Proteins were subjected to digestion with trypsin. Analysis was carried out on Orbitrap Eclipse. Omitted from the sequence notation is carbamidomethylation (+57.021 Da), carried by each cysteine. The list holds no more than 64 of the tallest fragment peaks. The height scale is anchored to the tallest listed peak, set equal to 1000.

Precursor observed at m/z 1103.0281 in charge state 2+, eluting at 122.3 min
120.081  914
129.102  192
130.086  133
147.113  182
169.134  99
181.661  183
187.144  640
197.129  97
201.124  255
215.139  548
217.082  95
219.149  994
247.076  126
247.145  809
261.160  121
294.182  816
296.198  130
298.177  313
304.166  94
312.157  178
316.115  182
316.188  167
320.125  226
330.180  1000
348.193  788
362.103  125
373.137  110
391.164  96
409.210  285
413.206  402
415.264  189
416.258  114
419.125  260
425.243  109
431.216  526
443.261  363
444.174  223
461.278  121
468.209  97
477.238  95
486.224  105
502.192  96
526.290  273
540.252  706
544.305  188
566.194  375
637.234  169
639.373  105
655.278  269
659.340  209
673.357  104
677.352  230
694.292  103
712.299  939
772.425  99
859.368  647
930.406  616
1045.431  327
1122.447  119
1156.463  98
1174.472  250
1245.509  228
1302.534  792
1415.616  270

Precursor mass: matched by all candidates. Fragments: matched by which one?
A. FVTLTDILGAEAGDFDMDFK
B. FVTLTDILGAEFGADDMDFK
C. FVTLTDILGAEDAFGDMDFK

C, FVTLTDILGAEDAFGDMDFK.

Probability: 0.99
Interpreted peaks: 120.081 = imm. F, 129.102 = y1-H2O, 130.086 = y1-NH3, 147.113 = y1, 187.144 = internal-TL-CO, 197.129 = internal-TL-H2O, 201.124 = internal-VT, 215.139 = internal-TL, 217.082 = internal-TD, 219.149 = a2, 247.076 = internal-DM, 247.145 = b2, 294.182 = y2, 298.177 = internal-TLT-H2O, 316.115 = internal-AED, 316.188 = internal-TLT, 320.125 = internal-FGD, 330.180 = b3-H2O, 348.193 = b3, 362.103 = internal-DMD, 373.137 = internal-GAED, 391.164 = internal-DAFG, 409.210 = y3, 419.125 = internal-GDMD, 431.216 = internal-TLTD, 461.278 = b4, 540.252 = y4, 655.278 = y5, 659.340 = b6-H2O, 677.352 = b6, 694.292 = y6-H2O, 712.299 = y6, 772.425 = b7-H2O, 859.368 = y7, 930.406 = y8, 1045.431 = y9, 1156.463 = y10-H2O, 1174.472 = y10, 1245.509 = y11, 1302.534 = y12, 1415.616 = y13